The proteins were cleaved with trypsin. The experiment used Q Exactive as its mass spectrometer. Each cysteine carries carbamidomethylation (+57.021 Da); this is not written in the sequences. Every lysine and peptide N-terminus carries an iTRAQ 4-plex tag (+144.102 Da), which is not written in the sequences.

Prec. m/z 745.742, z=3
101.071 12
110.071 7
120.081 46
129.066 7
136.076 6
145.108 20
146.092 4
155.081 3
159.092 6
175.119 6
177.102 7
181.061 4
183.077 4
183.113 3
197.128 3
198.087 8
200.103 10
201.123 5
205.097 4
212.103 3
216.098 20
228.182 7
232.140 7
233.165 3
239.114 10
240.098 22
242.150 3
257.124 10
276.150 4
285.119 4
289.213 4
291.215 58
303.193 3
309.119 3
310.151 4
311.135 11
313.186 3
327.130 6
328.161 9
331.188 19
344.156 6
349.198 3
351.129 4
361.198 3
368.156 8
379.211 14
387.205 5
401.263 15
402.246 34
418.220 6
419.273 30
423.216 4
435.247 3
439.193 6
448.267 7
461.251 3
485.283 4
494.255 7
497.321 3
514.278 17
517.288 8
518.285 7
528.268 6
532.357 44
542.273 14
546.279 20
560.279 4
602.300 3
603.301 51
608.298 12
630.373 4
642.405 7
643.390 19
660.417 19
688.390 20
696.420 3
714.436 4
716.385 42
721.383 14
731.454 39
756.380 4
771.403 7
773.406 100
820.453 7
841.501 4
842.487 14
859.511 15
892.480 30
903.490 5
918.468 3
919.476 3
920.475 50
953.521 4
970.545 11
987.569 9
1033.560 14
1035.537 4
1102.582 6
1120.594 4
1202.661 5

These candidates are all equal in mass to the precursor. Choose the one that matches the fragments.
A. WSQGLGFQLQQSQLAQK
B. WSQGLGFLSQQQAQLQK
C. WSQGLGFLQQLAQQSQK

B.

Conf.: near certain
Peak annotations: imm(Q) 101.071; imm(F) 120.081; tag ion 145.108; imm(W) 159.092; internal GF-CO 177.102; internal LS-H2O 183.113; internal SQ-H2O 198.087; internal QA 200.103; internal LS 201.123; internal GF 205.097; internal SQ 216.098; internal QL 242.150; internal QQ 257.124; y1 291.215; a1 303.193; internal AQL 313.186; internal QQA 328.161; b1 331.188; internal SQQ 344.156; y2-H2O 401.263; y2-NH3 402.246; b2 418.220; y2 419.273; a3 518.285; b3-H2O 528.268; y3 532.357; b3 546.279; b4 603.301; y4-H2O 642.405; y4-NH3 643.390; y4 660.417; a5 688.390; b5 716.385; y5 731.454; b6-NH3 756.380; b6 773.406; y6-NH3 842.487; y6 859.511; a7 892.480; b7 920.475; y7-NH3 970.545; y7 987.569; b8 1033.560; b9-H2O 1102.582; b9 1120.594; y9 1202.661